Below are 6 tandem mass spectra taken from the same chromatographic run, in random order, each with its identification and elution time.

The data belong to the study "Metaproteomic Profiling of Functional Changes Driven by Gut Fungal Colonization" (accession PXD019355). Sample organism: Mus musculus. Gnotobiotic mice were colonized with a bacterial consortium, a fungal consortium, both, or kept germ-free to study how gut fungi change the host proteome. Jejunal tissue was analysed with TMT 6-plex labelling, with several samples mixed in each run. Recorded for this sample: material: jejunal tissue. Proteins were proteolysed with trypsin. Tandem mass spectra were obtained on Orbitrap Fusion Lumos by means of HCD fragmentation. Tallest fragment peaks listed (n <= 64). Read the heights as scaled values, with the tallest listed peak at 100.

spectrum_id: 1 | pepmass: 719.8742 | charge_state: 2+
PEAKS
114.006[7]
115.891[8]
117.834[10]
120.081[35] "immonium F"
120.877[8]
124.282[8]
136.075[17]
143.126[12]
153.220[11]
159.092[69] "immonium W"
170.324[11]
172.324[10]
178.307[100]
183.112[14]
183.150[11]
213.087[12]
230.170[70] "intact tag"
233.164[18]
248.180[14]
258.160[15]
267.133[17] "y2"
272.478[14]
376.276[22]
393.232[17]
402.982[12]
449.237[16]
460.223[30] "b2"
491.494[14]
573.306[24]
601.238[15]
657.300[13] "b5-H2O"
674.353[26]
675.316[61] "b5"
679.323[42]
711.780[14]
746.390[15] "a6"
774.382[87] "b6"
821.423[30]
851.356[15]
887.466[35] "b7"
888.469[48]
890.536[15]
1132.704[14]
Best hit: (tmt)-DDGSAVIWVTF [99%]
Elution time: 129.7 minutes

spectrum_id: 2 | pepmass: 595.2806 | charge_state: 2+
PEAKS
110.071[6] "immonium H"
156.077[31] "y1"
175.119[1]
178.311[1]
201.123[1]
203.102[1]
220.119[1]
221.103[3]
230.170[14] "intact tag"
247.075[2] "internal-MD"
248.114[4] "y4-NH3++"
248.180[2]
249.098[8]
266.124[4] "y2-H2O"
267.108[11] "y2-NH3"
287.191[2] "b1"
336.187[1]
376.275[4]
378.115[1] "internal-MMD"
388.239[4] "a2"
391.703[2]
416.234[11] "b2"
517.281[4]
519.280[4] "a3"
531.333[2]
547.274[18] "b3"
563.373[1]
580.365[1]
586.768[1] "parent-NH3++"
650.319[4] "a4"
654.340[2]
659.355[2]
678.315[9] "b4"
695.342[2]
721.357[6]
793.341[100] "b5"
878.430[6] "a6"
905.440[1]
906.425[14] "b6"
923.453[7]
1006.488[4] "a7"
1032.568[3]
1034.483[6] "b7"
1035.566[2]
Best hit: (tmt)-GEMMDLQH [99%]
Elution time: 54.4 minutes

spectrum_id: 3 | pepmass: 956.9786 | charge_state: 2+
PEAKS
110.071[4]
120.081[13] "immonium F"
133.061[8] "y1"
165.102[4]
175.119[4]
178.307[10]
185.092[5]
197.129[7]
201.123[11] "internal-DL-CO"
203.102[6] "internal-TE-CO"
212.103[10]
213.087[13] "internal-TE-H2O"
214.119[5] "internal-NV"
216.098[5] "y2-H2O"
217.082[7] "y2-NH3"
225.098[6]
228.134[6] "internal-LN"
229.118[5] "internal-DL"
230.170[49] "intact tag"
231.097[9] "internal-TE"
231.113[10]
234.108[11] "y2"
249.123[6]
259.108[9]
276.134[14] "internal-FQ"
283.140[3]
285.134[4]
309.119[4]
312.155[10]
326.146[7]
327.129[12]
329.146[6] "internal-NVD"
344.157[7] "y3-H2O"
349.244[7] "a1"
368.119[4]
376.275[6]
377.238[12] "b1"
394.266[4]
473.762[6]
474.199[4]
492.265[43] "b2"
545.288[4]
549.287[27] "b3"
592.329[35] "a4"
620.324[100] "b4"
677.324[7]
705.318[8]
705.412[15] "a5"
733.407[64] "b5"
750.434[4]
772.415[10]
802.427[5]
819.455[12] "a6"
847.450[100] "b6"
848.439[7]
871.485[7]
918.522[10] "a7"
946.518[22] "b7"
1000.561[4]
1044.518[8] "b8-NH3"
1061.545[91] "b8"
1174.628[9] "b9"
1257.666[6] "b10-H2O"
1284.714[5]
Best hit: (tmt)-FDGALNVDLTEFQTN [99%]
Elution time: 124.8 minutes

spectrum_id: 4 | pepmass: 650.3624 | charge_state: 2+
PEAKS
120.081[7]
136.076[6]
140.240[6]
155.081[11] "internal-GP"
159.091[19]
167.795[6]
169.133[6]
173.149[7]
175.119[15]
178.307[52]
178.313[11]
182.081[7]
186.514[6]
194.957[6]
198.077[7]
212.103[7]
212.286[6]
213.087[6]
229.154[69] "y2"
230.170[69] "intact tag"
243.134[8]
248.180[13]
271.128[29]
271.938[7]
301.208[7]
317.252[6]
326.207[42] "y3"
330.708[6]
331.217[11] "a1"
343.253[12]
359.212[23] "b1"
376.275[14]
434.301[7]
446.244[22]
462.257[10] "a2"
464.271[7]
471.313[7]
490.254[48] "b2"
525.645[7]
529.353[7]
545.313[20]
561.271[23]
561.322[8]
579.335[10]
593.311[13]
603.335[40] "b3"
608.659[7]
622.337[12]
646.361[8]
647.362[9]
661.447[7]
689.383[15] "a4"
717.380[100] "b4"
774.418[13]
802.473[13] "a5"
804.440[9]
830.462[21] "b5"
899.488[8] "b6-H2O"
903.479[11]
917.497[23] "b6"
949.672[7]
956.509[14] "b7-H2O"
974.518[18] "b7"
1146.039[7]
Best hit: (tmt)-EMLNISGPPL [99%]
Elution time: 117.3 minutes

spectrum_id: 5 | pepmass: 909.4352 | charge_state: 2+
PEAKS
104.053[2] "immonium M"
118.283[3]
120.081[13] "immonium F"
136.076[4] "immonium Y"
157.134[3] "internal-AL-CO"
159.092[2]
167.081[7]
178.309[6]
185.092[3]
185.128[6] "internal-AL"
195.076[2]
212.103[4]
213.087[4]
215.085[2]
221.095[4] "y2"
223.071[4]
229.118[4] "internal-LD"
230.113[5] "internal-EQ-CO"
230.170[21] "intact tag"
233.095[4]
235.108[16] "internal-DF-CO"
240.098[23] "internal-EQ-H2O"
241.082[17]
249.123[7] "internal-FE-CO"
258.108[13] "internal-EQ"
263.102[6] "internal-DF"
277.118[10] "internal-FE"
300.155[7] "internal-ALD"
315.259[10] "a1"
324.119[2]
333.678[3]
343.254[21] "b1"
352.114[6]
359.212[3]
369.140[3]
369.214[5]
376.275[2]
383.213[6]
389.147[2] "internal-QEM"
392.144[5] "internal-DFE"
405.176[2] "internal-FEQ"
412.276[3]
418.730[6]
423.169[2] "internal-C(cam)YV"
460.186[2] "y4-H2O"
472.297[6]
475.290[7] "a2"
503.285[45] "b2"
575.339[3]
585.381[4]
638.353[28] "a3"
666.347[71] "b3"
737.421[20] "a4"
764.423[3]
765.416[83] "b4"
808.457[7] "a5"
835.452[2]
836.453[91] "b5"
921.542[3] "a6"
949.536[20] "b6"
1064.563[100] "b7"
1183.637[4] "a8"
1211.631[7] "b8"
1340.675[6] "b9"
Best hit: (tmt)-LC(cam)YVALDFEQEMA [99%]
Elution time: 127.8 minutes

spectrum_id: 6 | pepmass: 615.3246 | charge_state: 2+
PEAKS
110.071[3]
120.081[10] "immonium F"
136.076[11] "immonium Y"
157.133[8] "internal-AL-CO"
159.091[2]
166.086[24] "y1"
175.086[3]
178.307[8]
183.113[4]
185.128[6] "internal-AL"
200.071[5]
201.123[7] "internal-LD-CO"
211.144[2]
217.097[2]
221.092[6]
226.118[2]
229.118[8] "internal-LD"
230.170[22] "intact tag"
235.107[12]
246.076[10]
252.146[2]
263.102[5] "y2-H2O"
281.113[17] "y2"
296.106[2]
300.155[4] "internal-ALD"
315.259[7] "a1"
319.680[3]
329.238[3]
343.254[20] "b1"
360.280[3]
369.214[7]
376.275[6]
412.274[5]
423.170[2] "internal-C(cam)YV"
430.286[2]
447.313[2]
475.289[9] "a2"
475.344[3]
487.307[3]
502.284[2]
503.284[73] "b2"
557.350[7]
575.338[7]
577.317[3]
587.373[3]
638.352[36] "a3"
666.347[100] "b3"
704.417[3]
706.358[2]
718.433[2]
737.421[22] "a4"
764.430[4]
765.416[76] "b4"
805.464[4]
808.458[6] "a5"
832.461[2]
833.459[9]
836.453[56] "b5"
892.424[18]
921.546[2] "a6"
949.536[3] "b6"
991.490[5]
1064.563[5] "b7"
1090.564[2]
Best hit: (tmt)-LC(cam)YVALDF [99%]
Elution time: 126.1 minutes